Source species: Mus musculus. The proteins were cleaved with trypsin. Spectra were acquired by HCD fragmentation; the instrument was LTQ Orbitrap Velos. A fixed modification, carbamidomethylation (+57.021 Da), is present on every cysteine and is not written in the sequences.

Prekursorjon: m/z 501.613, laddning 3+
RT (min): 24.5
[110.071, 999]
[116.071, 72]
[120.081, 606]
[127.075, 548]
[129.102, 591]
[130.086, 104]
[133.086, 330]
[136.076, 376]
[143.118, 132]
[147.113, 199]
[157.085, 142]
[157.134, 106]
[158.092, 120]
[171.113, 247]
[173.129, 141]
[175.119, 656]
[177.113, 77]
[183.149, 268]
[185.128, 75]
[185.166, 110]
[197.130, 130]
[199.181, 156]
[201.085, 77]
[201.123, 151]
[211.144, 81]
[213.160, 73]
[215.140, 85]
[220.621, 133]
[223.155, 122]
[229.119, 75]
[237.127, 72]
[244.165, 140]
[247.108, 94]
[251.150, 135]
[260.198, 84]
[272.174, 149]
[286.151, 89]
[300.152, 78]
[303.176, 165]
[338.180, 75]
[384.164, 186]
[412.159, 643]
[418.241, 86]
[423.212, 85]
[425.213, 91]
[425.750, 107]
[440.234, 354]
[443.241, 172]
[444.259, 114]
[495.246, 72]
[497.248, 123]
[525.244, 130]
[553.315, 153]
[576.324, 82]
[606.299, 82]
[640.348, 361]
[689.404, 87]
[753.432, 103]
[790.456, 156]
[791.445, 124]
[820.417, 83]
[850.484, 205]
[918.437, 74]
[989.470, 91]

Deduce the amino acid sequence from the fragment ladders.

Given a precursor m/z of 501.613 and a charge of 3+, the neutral mass equals 1501.817 Da.

y series, read from the C-terminus, starting from water plus a proton (19.018):
y1 175.119: +156.101 = R
y2 303.176: +128.057 = Q
y3 440.234: +137.058 = H
y4 553.315: +113.081 = L/I
y5 640.348: +87.033 = S
y6 753.432: +113.084 = L/I
y7 850.484: +97.052 = P
Last y -> MH+ (whole peptide): 652.34 = an open gap

From a start of one proton (1.007), the b ions read from the N-terminal end:
b 412.159: +411.152 = an open gap
b 525.244: +113.085 = L/I

Joining the ladders at b 525.244 and y 850.484: 128.10 = K

Putting the steps together: <gap 411.152>LKPLSLHQR. This is not a full sequence. L = Leu or Ile.

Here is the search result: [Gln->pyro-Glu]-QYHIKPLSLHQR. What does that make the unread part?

- [Gln->pyro-Glu]-QYH: calculated 411.154, observed 411.152
The peptide's calculated mass is 1501.815 Da.

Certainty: confident, 99%
Assignments:
m/z 110.071: imm. H
m/z 136.076: imm. Y
m/z 158.092: y1-NH3
m/z 173.129: internal LS-CO
m/z 175.119: y1
m/z 183.149: internal PL-CO
m/z 201.123: internal LS
m/z 211.144: internal PL
m/z 220.621: y3++
m/z 223.155: internal HI-CO
m/z 247.108: a2
m/z 251.150: internal HI
m/z 286.151: y2-NH3
m/z 303.176: y2
m/z 338.180: internal SLH
m/z 384.164: a3
m/z 412.159: b3
m/z 423.212: y3-NH3
m/z 425.750: y7++
m/z 440.234: y3
m/z 497.248: a4
m/z 525.244: b4
m/z 553.315: y4
m/z 640.348: y5
m/z 753.432: y6
m/z 850.484: y7